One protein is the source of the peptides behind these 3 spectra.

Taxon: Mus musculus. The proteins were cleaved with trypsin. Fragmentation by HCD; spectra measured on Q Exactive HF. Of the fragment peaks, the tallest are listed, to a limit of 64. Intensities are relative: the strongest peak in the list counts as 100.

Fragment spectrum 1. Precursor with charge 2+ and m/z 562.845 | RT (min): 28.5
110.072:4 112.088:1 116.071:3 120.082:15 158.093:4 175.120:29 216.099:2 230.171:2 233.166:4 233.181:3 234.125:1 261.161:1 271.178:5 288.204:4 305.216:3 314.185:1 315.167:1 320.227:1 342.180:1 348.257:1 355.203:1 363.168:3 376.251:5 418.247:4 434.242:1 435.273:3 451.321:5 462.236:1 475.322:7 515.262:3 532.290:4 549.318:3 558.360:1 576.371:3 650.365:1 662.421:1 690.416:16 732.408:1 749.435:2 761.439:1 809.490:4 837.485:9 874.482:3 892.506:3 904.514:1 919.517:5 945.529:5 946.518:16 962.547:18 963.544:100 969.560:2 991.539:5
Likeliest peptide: [TMTpro]-AVTNFIR, probability 0.99
Annotation: 112.088 (Imm-R-NH3), 120.082 (Imm-F), 158.093 (y1-NH3), 175.120 (y1), 271.178 (y2-NH3), 288.204 (y2), 305.216 (whole tag), 315.167 (internal VTN), 348.257 (a1), 363.168 (internal TNF), 376.251 (b1), 418.247 (y3-NH3), 435.273 (y3), 462.236 (internal VTNF), 475.322 (b2), 532.290 (y4-NH3), 549.318 (y4), 558.360 (b3-H2O), 576.371 (b3), 650.365 (y5), 662.421 (a4), 690.416 (b4), 732.408 (y6-NH3), 749.435 (y6), 809.490 (a5), 837.485 (b5)

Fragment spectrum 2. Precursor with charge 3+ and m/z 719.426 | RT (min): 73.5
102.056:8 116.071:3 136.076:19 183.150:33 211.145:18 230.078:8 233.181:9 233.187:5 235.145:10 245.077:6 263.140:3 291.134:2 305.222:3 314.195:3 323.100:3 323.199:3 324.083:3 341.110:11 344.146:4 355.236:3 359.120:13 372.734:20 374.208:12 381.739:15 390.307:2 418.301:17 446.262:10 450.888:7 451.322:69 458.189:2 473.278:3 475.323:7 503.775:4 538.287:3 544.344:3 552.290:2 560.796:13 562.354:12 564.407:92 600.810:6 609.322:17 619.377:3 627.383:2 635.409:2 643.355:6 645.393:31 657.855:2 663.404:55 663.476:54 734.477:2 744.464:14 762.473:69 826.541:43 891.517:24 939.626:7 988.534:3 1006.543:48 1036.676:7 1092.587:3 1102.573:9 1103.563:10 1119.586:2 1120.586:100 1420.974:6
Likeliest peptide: [TMTpro]-IGSTVEDNPLYVLK[TMTpro], probability 0.99
Annotation: 102.056 (Imm-E), 136.076 (Imm-Y), 183.150 (internal PL-CO), 211.145 (internal PL), 230.078 (internal DN), 235.145 (internal YV-CO), 245.077 (internal ED), 263.140 (internal YV), 341.110 (internal EDN-H2O), 344.146 (internal VED), 359.120 (internal EDN), 374.208 (internal PLY), 390.307 (a1), 418.301 (b1), 451.322 (y1), 458.189 (internal VEDN), 473.278 (internal PLYV), 475.323 (b2), 544.344 (b3-H2O), 562.354 (b3), 564.407 (y2), 635.409 (a4), 645.393 (b4-H2O), 663.404 (b4), 663.476 (y3), 734.477 (a5), 744.464 (b5-H2O), 762.473 (b5), 826.541 (y4), 891.517 (b6), 939.626 (y5), 988.534 (b7-H2O), 1006.543 (b7), 1036.676 (y6), 1092.587 (a8), 1102.573 (b8-H2O), 1103.563 (b8-NH3), 1120.586 (b8)

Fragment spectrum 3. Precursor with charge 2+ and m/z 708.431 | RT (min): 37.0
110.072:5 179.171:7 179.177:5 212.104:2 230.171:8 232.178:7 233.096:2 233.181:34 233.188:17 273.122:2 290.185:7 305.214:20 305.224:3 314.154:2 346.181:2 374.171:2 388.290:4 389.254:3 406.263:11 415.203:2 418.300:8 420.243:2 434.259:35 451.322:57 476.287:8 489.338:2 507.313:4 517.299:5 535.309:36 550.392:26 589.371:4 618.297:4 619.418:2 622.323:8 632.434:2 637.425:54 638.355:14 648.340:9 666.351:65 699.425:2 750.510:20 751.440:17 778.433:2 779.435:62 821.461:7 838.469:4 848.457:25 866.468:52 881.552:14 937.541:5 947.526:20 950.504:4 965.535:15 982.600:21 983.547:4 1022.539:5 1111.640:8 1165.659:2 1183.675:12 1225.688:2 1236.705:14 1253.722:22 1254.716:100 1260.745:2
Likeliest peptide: [TMTpro]-ETMLSVK[TMTpro], probability 0.99
Annotation: 233.096 (internal TM), 305.214 (whole tag), 346.181 (internal TML), 406.263 (a1), 434.259 (b1), 451.322 (y1), 507.313 (a2), 517.299 (b2-H2O), 535.309 (b2), 550.392 (y2), 619.418 (y3-H2O), 637.425 (y3), 638.355 (a3), 648.340 (b3-H2O), 666.351 (b3), 699.425 (prec-H2O 2+), 750.510 (y4), 751.440 (a4), 779.435 (b4), 838.469 (a5), 848.457 (b5-H2O), 866.468 (b5), 881.552 (y5), 937.541 (a6), 947.526 (b6-H2O), 965.535 (b6), 982.600 (y6)

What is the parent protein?
Mast cell carboxypeptidase A (Cpa3, P15089).

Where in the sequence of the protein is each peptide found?
IGSTVEDNPLYVLK (145-158), AVTNFIR (285-291), ETMLSVK (400-406).

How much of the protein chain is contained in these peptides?
28 of 417 residues; coverage 7%.